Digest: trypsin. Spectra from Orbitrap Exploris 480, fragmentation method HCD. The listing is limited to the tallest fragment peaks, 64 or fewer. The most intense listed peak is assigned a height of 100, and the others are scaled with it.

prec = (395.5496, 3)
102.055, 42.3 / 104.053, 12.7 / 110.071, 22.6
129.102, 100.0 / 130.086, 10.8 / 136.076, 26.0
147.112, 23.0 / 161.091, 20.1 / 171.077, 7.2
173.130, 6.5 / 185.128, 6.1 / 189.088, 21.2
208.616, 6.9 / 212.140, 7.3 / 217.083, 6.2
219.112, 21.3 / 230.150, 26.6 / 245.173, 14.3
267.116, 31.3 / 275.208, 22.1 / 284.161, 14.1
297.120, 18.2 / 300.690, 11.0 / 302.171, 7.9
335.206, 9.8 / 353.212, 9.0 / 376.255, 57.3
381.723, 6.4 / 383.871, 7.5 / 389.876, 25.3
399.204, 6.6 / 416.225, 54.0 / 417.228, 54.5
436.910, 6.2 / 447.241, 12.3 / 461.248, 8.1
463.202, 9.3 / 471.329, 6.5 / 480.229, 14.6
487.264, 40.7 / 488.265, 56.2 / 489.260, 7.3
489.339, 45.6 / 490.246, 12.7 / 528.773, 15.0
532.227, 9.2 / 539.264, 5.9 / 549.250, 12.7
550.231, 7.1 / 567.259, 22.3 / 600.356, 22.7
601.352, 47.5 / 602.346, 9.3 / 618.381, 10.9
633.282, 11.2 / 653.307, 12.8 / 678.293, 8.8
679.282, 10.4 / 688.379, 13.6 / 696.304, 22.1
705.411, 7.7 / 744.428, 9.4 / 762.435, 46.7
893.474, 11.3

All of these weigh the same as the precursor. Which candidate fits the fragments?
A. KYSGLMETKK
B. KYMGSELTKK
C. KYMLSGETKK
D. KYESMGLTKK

Answer: B
Matched b and y ion counts: 6 for A, 16 for B, 8 for C and 9 for D.

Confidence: 0.99
Fragment matches:
129.102 → y1-H2O
376.255 → y3
601.352 → y5-NH3
762.435 → y7
489.339 → y4
102.055 → imm E
230.150 → TK internal
136.076 → imm Y
389.876 → prec-NH3^3+
147.112 → y1
567.259 → b5
275.208 → y2
696.304 → b6
189.088 → SE-CO internal
528.773 → y9^2+
480.229 → b4
245.173 → y4^2+
549.250 → b5-H2O
104.053 → imm M
447.241 → y8^2+
893.474 → y8
300.690 → y5-H2O^2+
618.381 → y5
130.086 → y1-NH3
679.282 → b6-NH3
744.428 → y7-H2O
463.202 → b4-NH3
353.212 → y6^2+
678.293 → b6-H2O
705.411 → y6
212.140 → TK-H2O internal
550.231 → b5-NH3
471.329 → y4-H2O
381.723 → y7^2+
217.083 → SE internal
539.264 → a5